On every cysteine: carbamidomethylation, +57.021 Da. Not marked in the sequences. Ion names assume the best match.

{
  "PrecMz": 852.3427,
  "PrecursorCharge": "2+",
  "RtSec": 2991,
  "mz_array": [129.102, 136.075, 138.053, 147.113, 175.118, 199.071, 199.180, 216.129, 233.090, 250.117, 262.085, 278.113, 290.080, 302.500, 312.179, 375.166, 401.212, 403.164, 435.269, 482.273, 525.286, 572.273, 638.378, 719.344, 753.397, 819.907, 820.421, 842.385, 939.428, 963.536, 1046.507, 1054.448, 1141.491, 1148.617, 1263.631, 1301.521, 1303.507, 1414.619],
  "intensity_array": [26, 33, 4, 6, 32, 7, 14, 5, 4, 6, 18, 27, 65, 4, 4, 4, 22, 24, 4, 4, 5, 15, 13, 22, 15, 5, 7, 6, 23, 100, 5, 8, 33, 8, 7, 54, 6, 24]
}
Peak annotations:
290.080: b(2)
1301.521: y(11)
136.075: immonium Y
1141.491: y(10)
175.118: y(1)
1414.619: y(12)
403.164: b(3)
939.428: y(8)
401.212: y(3)
719.344: y(6)
262.085: a(2)
572.273: y(5)
1054.448: y(9)
375.166: a(3)
Assignment: CEICSDGYFGNPER - almost certain, 99%
Mods: only the fixed ones; Molecular formula: C70H102N20O26S2; Calculated monoisotopic mass: 1702.6716 Da; Share of listed intensity explained: 56%; Neutral mass: 1702.671 Da
Likely also present: YNYDGQPIDINVHR/2 at m/z 852.41, with b(2) 278.113, y(2) 312.179, y(4) 525.286, y(6) 753.397, y(8) 963.536, y(10) 1148.617

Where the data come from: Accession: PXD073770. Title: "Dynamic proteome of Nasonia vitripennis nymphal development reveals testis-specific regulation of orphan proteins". The sample was sourced from Nasonia vitripennis. The digest was prepared with trypsin. For these measurements the instrument was Q Exactive HF.